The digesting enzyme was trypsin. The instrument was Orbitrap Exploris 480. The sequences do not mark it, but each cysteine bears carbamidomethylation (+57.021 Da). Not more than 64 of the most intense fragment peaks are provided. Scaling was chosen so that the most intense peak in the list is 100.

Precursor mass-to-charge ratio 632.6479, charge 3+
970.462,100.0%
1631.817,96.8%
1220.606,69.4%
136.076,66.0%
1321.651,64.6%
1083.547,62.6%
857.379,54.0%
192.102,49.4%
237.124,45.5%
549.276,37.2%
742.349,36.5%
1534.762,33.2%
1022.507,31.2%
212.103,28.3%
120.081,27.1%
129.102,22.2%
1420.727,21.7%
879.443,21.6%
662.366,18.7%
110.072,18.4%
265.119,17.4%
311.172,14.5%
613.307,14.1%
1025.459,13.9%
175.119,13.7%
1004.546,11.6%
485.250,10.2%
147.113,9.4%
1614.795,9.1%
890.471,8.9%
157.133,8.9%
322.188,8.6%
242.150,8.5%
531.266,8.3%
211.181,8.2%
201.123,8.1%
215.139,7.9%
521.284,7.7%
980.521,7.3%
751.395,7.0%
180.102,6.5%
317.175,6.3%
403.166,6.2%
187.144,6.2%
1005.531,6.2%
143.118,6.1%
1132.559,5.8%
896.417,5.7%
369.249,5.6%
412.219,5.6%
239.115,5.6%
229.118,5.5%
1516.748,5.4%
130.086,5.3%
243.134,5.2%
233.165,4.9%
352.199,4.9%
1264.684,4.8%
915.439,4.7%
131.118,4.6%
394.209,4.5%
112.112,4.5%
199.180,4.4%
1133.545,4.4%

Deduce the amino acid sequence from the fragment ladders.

The precursor m/z of 632.6479 at charge 3+ translates to a neutral mass of 1894.922 Da.

y ions in order from the C-terminus, measured from water plus a proton (19.018):
y1 175.119: +156.101 = R
y2 322.188: +147.069 = F
y3 485.250: +163.062 = Y
y4 613.307: +128.057 = Q
y5 742.349: +129.042 = E
y6 857.379: +115.030 = D
y7 970.462: +113.083 = L/I
y8 1083.547: +113.085 = L/I
y9 1220.606: +137.059 = H
y10 1321.651: +101.045 = T
y11 1420.727: +99.076 = V
y12 1534.762: +114.035 = N
y13 1631.817: +97.055 = P
The gap from the last y ion to the whole peptide (MH+) is 264.11, which corresponds to a gap that could be T + Y

Combined: [gap 264.11]PNVTHLLDEQYFR. These steps give only the mass of each gap. Mass does not tell L from I, so L stands for either.

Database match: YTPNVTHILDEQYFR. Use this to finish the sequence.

The gap of 264.11 is YT, calculated 264.111.
Calculated mass 1894.921 Da; observed 1894.922 Da.

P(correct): 99%
Annotation: 970.462 [y7], 1631.817 [y13], 1220.606 [y9], 136.076 [imm Y], 1321.651 [y10], 1083.547 [y8], 857.379 [y6], 237.124 [a2], 549.276 [PNVTH internal], 742.349 [y5], 1534.762 [y12], 212.103 [PN internal], 120.081 [imm F], 1420.727 [y11], 662.366 [PNVTHI internal], 110.072 [imm H], 265.119 [b2], 311.172 [PNV internal], 613.307 [y4], 175.119 [y1], 485.250 [y3], 1614.795 [y13-NH3], 322.188 [y2], 201.123 [VT internal], 412.219 [TPNV internal], 239.115 [TH internal], 229.118 [LD internal], 1516.748 [y12-H2O], 352.199 [THI internal]